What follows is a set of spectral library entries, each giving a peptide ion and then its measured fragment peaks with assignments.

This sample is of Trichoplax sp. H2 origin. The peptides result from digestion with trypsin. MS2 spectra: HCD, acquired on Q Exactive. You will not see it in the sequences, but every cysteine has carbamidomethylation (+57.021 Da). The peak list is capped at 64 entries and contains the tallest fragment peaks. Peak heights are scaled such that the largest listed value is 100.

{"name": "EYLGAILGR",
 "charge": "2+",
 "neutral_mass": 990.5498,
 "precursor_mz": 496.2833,
 "peak_list": [[69.071, 1], [70.066, 17], [72.081, 12], [74.061, 3], [84.045, 4, "immonium E-H2O"], [84.081, 11], [86.097, 100, "immonium L/I"], [87.055, 2], [96.759, 3], [101.071, 1], [102.055, 5, "a1"], [110.071, 2], [120.081, 21], [120.089, 1], [129.102, 7], [130.086, 4], [136.075, 16, "immonium Y"], [143.118, 1, "int LG-CO"], [147.113, 4], [157.133, 3], [158.092, 1, "y1-NH3"], [159.112, 1], [171.112, 4, "int LG"], [173.128, 8], [175.119, 9, "y1"], [185.164, 1], [186.123, 1], [187.144, 4], [197.128, 2], [199.180, 5], [201.123, 2], [202.085, 1], [204.134, 1], [215.139, 3], [219.112, 1], [232.140, 7, "y2"], [242.149, 4, "int LGA"], [244.165, 3], [247.107, 12], [249.159, 3], [260.197, 1], [265.090, 1], [265.118, 27, "a2"], [275.102, 4, "b2-H2O"], [293.112, 8, "b2"], [317.219, 1], [328.197, 1, "y3-NH3"], [345.224, 10, "y3"], [388.186, 6, "b3-H2O"], [422.234, 1], [445.208, 5, "b4-H2O"], [458.307, 11, "y4"], [460.312, 1], [516.248, 2, "b5-H2O"], [529.346, 8, "y5"], [586.366, 41, "y6"], [625.297, 1], [699.450, 16, "y7"], [747.414, 1]]}
Reliability: very high, 99%